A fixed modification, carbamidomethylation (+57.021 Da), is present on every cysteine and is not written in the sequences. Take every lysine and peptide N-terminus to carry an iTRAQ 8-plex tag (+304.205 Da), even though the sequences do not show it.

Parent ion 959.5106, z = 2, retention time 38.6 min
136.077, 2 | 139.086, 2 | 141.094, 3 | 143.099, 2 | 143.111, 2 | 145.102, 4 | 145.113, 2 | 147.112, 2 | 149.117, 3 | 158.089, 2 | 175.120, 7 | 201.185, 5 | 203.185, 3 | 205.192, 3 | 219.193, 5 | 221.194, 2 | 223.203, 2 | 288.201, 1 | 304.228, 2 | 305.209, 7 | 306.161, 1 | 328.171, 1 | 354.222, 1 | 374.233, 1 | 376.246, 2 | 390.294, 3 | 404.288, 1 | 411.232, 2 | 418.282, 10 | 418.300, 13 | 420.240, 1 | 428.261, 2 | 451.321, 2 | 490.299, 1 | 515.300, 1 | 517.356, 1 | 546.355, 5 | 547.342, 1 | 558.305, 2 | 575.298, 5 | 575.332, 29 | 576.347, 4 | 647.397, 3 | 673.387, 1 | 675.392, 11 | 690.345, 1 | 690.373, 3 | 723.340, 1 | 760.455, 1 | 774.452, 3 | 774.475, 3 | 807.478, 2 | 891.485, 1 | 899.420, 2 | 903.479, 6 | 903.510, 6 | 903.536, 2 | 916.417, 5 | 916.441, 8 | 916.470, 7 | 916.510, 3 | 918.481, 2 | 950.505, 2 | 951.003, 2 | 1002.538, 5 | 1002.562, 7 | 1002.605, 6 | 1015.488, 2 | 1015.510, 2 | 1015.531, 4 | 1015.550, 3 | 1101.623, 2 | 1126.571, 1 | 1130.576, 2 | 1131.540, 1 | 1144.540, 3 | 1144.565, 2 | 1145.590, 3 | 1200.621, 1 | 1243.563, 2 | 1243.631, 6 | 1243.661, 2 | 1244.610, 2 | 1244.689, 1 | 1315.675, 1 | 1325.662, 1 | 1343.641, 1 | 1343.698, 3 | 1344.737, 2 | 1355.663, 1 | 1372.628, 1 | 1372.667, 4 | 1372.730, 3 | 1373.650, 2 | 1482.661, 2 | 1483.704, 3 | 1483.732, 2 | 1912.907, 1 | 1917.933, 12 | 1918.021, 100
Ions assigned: y1 +R at 175.120 | y4 +GPV at 428.261 | y5 +F at 575.332 | y6 +D at 690.345 | y8 +PE at 916.441 | y9 +V at 1015.531 | y10 +E at 1144.565 | y11 +V at 1243.631 | y12 +E at 1372.667 | b1 +L at 418.300 | b2 +Q at 546.355 | b3 +E at 675.392 | b4 +V at 774.475 | b5 +E at 903.510 | b6 +V at 1002.562 | b9 +PED at 1343.698 | y4-17 at 411.232 | y5-17 at 558.305 | y8-17 at 899.420 | y10-18 at 1126.571 | y12-17 at 1355.663 | y13-17 at 1483.704 | a1 at 390.294 | a3 at 647.397 | precursor-18^2+ at 950.505 | precursor-17^2+ at 951.003 | precursor at 1918.021
Likeliest peptide: LQEVEVPEDFGPVR [0.99]
Mods: only the fixed ones
Molecular formula: C79[13C]7H136N21[15N]O27
Precursor mass error: -4.4 ppm
Explained intensity: 55%
Bond coverage: 10 of 13
Taxon: Felis catus
Order not fixed by the main ion series: P7-E8, G11-V13

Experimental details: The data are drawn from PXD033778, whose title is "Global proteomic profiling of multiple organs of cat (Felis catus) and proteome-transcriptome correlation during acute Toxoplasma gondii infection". The sample was taken from Felis catus. The sample: time: 7 days post-infection. Proteolytic enzyme: trypsin. Measurements were performed with TripleTOF 5600 as the instrument.